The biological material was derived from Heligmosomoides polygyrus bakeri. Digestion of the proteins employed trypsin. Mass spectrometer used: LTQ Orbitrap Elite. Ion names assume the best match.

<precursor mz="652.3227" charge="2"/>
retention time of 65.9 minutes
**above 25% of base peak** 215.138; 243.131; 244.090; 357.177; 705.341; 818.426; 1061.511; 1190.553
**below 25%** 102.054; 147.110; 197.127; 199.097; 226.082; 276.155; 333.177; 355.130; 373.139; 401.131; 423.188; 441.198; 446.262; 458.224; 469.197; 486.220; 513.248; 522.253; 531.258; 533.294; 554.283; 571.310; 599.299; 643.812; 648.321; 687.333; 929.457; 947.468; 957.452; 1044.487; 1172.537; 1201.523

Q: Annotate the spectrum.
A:
276.155: y2 +EK
333.177: y3 +G
446.262: y4 +L
533.294: y5 +S
648.321: y6 +D
705.341: y7 +G
818.426: y8 +L
947.468: y9 +E
1061.511: y10 +N
531.258: y10^2
1190.553: y11 +E
243.131: b2 +IE
357.177: b3 +N
486.220: b4 +E
599.299: b5 +L
687.333: y7-H2O
929.457: y9-H2O
1044.487: y10-NH3
522.253: y10-H2O^2
1172.537: y11-H2O
469.197: b4-NH3
215.138: a2
458.224: a4
571.310: a5
643.812: precursor-NH3^2
102.054: immonium E

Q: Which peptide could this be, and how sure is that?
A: IENELGDSLGEK (almost certain, 99%)

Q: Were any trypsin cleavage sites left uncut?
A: It has none.

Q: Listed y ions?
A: y2, y3, y4, y5, y6, y7, y8, y9, y10 and y11.